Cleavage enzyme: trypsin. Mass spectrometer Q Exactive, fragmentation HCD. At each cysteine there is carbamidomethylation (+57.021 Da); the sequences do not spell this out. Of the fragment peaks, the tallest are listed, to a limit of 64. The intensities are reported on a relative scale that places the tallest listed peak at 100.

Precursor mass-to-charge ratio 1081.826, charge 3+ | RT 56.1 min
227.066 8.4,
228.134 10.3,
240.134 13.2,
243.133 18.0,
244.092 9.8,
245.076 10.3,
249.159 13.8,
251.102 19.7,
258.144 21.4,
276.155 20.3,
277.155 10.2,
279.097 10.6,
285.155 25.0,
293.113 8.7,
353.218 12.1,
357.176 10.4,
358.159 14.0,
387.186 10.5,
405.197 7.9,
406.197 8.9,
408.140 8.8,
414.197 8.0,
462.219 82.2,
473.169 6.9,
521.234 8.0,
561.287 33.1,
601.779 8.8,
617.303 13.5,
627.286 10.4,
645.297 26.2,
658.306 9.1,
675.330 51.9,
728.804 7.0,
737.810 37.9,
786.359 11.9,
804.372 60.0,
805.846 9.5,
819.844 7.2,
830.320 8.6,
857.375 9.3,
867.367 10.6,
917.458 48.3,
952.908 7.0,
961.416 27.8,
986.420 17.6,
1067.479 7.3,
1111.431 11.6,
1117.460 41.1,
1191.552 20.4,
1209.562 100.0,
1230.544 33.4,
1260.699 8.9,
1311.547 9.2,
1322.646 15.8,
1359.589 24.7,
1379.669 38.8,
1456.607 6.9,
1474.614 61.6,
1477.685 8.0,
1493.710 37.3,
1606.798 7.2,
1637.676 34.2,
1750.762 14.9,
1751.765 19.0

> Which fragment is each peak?
227.066: internal DE-H2O | 228.134: internal LN | 243.133: internal IE | 244.092: internal EN | 245.076: internal DE | 249.159: internal YL-CO | 251.102: b2 | 258.144: y2-H2O | 276.155: y2 | 277.155: internal YL | 279.097: internal DY | 285.155: internal LNG | 293.113: internal EY | 357.176: internal LEN | 358.159: internal IED | 387.186: y3-H2O | 405.197: y3 | 406.197: internal IEY | 408.140: internal EDY | 414.197: internal NGIE | 462.219: y4 | 473.169: internal PDEM | 561.287: y5 | 617.303: a6 | 627.286: b6-H2O | 645.297: b6 | 658.306: y6-NH3 | 675.330: y6 | 728.804: b13-H2O++ | 737.810: b13++ | 786.359: y7-H2O | 804.372: y7 | 857.375: b8 | 917.458: y8 | 952.908: b17-NH3++ | 961.416: b17++ | 986.420: b9 | 1117.460: b10 | 1191.552: y10-H2O | 1209.562: y10 | 1230.544: b11 | 1322.646: y11 | 1359.589: b12 | 1379.669: y12 | 1456.607: b13-H2O | 1474.614: b13 | 1493.710: y13 | 1606.798: y14 | 1637.676: b14 | 1750.762: b15 | 1751.765: b15 isotope

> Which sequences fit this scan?
YSLGSHPDEMIEDYLNGIEYLENVGEEK
Est. probability: 0.99
Close rivals: none

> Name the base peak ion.
The signal at m/z 1209.562 corresponds to y10, namely the last 10 residues (EYLENVGEEK), charge 1+.

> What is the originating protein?
DUF1911 domain-containing protein (Cthe_1196, A3DEP9, Acetivibrio thermocellus), residues 70 to 97 (other genes whose proteins hold it: 1).

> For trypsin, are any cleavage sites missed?
None were missed.